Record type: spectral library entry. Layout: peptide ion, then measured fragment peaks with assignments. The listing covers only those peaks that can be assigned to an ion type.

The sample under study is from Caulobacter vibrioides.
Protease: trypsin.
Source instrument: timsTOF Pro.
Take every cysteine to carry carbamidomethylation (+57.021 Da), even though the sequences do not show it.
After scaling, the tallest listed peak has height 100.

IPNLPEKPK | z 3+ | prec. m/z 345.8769
372.263 = 41 y(3)
461.768 = 41 y(8)^2+
501.299 = 68 y(4)
551.282 = 35 internal PNLPE
581.340 = 20 y(5)-NH3
598.357 = 100 y(5)
825.490 = 27 y(7)
Match confidence: very high

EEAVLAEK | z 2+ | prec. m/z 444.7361
258.142 = 9 y(2)-H2O
312.116 = 7 b(3)-H2O
347.191 = 31 y(3)
411.182 = 5 b(4)-H2O
413.234 = 2 internal EAVL
460.275 = 100 y(4)
559.340 = 21 y(5)
630.379 = 79 y(6)
741.407 = 4 y(7)-H2O
759.420 = 5 y(7)
Match confidence: very high

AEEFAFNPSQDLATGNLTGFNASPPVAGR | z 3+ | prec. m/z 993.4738
232.142 = 17 y(2)
303.176 = 35 y(3)
548.228 = 46 b(5)
587.302 = 13 y(12)^2+
587.803 = 14 y(12)^2+ iso1
596.349 = 99 y(6)
695.296 = 36 b(6)
729.379 = 18 y(15)^2+
754.418 = 39 y(8)
779.901 = 31 y(16)^2+
792.320 = 30 b(7)-NH3
809.350 = 29 b(7)
815.426 = 15 y(17)^2+
868.453 = 36 y(9)
987.477 = 100 p-H2O^3+
1015.523 = 14 y(10)
1072.550 = 29 y(11)
1121.501 = 26 b(10)
1173.602 = 15 y(12)
1742.914 = 33 y(18)
2170.077 = 62 y(22)
2296.041 = 100 b(22)
Match confidence: very high